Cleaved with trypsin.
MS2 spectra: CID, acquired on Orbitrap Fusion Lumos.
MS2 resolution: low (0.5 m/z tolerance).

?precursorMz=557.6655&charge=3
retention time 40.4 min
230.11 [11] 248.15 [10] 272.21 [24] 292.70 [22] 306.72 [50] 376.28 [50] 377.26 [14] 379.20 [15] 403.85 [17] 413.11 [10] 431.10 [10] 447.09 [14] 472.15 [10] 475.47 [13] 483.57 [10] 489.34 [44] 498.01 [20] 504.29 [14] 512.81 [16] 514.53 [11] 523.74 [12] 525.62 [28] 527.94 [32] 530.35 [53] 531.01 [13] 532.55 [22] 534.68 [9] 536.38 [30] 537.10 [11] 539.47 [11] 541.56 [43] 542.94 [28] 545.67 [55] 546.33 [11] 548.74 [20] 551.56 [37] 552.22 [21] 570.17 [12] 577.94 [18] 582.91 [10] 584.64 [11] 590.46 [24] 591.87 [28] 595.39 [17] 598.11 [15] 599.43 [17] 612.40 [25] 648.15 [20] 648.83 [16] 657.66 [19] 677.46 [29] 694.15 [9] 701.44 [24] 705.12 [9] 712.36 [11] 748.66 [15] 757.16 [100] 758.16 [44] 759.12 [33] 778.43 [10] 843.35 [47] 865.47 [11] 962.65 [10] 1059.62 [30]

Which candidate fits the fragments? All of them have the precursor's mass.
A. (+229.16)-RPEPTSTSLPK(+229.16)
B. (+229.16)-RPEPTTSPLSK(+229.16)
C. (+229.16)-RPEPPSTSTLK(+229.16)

(+229.16)-RPEPPSTSTLK(+229.16) (C). Number of matched b and y ions: 11 for A, 10 for B and 18 for C.

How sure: confident
Assignments:
306.72	b3++
376.28	y1
377.26	y1 iso1
403.85	b5++
489.34	y2
498.01	b7++
530.35	y8++
541.56	b8++
582.91	b9-H2O++
590.46	y3
591.87	b9++
612.40	b3
648.83	b10++
677.46	y4
778.43	y5
865.47	y6
962.65	y7
1059.62	y8